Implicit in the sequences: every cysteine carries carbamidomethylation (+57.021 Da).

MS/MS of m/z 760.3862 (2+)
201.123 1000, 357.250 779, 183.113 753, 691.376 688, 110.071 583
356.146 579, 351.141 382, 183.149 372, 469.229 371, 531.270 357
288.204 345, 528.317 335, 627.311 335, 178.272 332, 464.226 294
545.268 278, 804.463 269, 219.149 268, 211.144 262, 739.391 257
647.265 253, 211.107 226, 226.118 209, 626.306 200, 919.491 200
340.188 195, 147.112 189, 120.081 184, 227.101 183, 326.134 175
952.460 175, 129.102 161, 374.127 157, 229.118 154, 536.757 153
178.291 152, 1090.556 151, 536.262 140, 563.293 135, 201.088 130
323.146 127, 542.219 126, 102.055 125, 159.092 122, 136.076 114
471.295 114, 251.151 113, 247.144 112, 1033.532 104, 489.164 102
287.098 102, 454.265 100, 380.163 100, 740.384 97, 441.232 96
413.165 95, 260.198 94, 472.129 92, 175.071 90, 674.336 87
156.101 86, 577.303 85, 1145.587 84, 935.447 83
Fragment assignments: y1 +K 147.112, y2 +I 260.198, y6 691.376, y7 +I 804.463, y8 +D 919.491, y1-H2O 129.102, b2-H2O 226.118, b2-NH3 227.101, imm E 102.055
Peptide call: KDDIEDICISAIK
Posterior probability: 0.80
Lower-ranked matches: none of these (confidence 0.20)
Observed mass: 1518.758 Da

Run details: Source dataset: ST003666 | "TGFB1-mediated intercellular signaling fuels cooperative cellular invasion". Organism: Homo sapiens. Sample conditions: material: conditioned medium; strain: leader subpopulation. Digestion of the proteins employed trypsin. MS/MS on Thermo Orbitrap Fusion Lumos Tribrid, fragmentation by HCD.